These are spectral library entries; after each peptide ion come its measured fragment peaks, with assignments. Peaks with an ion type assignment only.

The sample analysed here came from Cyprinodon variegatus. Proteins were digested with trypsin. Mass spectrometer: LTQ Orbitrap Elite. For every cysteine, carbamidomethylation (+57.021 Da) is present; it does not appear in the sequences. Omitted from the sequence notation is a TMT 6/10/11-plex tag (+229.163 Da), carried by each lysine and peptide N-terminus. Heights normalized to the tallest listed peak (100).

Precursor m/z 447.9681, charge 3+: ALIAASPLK
230.170=43 intact tag
273.213=14 a1
293.710=11 y3^2
301.207=34 b1
376.276=67 y1
386.297=16 a2
414.292=100 b2
489.360=70 y2
499.381=17 a3
527.375=71 b3
570.419=8 a4
586.412=40 y3
598.413=82 b4
669.450=14 b5
673.441=7 y4
738.469=4 b6-18
756.476=9 b6
Confidence: firm

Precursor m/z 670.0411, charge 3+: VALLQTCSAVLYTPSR
101.071=11 Imm-Q
133.043=9 Imm-C(cam)
175.120=9 y1
230.170=62 intact tag
329.240=11 b1
342.179=17 y3-17
359.205=12 y3
400.276=24 b2
513.360=100 b3
623.316=19 y5
626.444=60 b4
736.401=25 y6
737.481=8 b5-17
754.500=29 b5
835.464=11 y7
Confidence: firm

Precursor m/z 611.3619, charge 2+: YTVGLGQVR
101.071=8 Imm-Q
112.087=5 Imm-R-17
136.076=8 Imm-Y
158.092=16 y1-17
175.119=50 y1
230.170=100 intact tag
240.135=8 int(TVG-18)
257.161=19 y2-17
258.145=9 int(TVG)
274.188=5 y2
285.156=5 int(GQV)
299.172=5 int(LGQ)
356.194=6 int(GLGQ)
365.239=23 a1
393.233=30 b1
442.241=7 y4-17
466.286=5 a2
494.282=32 b2
565.355=7 a3
572.351=5 y5
593.349=15 b3
629.372=22 y6
650.371=76 b4
728.441=17 y7
735.460=10 a5
763.456=17 b5
820.475=32 b6
829.490=30 y8
920.546=5 a7
948.533=14 b7
1221.714=57 precursor
Confidence: firm

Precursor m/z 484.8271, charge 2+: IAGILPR
112.087=8 Imm-R-17
158.093=10 y1-17
175.119=21 y1
230.170=72 intact tag
242.150=20 int(AGI)
255.146=61 y2-17
272.172=13 y2
315.261=17 a1
343.254=24 b1
368.229=9 y3-17
386.298=5 a2
414.292=23 b2
471.313=77 b3
556.402=22 a4
584.397=71 b4
626.398=21 y6
697.485=13 b5
968.645=100 precursor
Confidence: good

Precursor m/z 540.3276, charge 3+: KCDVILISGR
112.087=3 Imm-R-17
158.092=9 y1-17
175.119=12 y1
215.114=3 y2-17
230.170=22 intact tag
294.217=2 b1^2
302.146=7 y3-17
319.173=6 y3
375.134=4 int(CDV)
545.340=11 y5
559.433=7 a1
658.425=9 y6
757.492=15 y7
862.487=100 b3
872.521=3 y8
961.558=35 b4
1046.641=14 a5
1074.639=29 b5
1159.728=4 a6
1187.721=11 b6
1618.971=26 precursor
Confidence: firm

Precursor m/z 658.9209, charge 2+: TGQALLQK
101.070=5 Imm-Q
230.170=100 intact tag
303.222=9 a1
331.219=10 b1
376.276=26 y1
388.239=9 b2
487.307=8 y2-17
488.305=4 a3
504.335=11 y2
516.299=24 b3
559.339=11 a4
587.335=36 b4
617.419=12 y3
672.420=8 a5
700.418=29 b5
730.501=7 y4
785.506=5 a6
801.538=10 y5
813.502=12 b6
Confidence: firm